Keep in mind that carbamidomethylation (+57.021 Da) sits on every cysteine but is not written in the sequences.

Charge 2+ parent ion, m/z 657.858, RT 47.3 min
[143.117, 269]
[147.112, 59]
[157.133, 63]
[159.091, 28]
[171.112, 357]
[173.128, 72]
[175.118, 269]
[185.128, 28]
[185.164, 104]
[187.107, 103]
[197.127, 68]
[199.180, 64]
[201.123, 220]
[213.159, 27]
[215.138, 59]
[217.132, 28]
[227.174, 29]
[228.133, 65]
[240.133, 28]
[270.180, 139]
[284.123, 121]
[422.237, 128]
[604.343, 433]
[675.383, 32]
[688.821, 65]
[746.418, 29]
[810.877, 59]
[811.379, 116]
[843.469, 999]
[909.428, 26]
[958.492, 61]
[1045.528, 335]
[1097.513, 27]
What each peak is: 147.112: y1+; 604.343: y6+; 675.383: y7+; 746.418: y8+; 843.469: y9+; 422.237: y9++; 958.492: y10+; 1045.528: y11+; 171.112: b2+; 270.180: b3+; 143.117: a2+; 185.164: internal-LV-CO; 187.107: internal-VS; 213.159: internal-LV; 240.133: internal-PAA; 284.123: internal-DPA
Top candidate: GLVSDPAAPFGGVK
Estimated probability: 0.99
Mods: none | Chemical formula: C60H95N15O18 | Monoisotopic mass: 1313.6980 Da | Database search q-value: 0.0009 | Observed mass: 1313.701 Da

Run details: Ancient dental calculus from individuals of the western Eurasian steppe, from the Eneolithic to the Late Bronze Age, was analysed by shotgun palaeoproteomics. The aim was to detect dietary milk proteins and their animal source, and to test whether dairying began at the start of the Early Bronze Age. Each run is one individual's calculus extract. Conditions of this sample: organism: Homo sapiens; material: dental calculus (ancient). The enzyme used for digestion was trypsin. Source instrument: Q Exactive HF.